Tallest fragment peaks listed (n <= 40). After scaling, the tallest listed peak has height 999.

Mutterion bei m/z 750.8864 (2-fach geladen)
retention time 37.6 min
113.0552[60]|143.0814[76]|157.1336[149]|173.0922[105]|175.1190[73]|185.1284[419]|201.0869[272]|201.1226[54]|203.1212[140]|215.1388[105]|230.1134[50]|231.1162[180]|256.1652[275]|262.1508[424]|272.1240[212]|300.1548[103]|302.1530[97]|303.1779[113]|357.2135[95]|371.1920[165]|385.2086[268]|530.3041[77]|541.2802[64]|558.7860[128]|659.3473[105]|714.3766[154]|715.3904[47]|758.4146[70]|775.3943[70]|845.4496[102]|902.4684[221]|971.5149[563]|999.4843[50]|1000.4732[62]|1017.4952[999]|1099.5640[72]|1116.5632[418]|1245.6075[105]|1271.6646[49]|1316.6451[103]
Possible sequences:
1) IAAEVN(+0.98)GSVENIGAR 99%
Error: +0.2 ppm | Intensity explained: 69% | Source protein: ATP-dependent protease ATPase subunit HslU (hslU, A1B5T0) | Position in protein: 371-385 | Protein's organism: Paracoccus denitrificans | Neutral mass: 1499.758 Da | Order not shown by the fragments: I1-A2, N11-I12, G13-A14
Ion assignments: 143.0814 [int. AA], 157.1336 [a2], 173.0922 [int. AE-CO], 175.1190 [y1], 185.1284 [b2], 201.0869 [int. AE], 256.1652 [b3], 272.1240 [int. AAE], 300.1548 [int. AEV], 303.1779 [y3], 357.2135 [a4], 371.1920 [int. AAEV], 385.2086 [b4], 530.3041 [y5], 558.7860 [y11(2+)], 659.3473 [y6], 758.4146 [y7], 845.4496 [y8], 902.4684 [y9], 999.4843 [y10-H2O], 1000.4732 [y10-NH3], 1017.4952 [y10], 1116.5632 [y11], 1245.6075 [y12], 1316.6451 [y13]

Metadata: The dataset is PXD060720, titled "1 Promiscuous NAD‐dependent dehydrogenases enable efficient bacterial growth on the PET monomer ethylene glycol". In terms of species, the sample is from Paracoccus denitrificans SD1. Sample details: material: cells. Digested with trypsin. MS2 spectra: HCD, acquired on Orbitrap Exploris 480.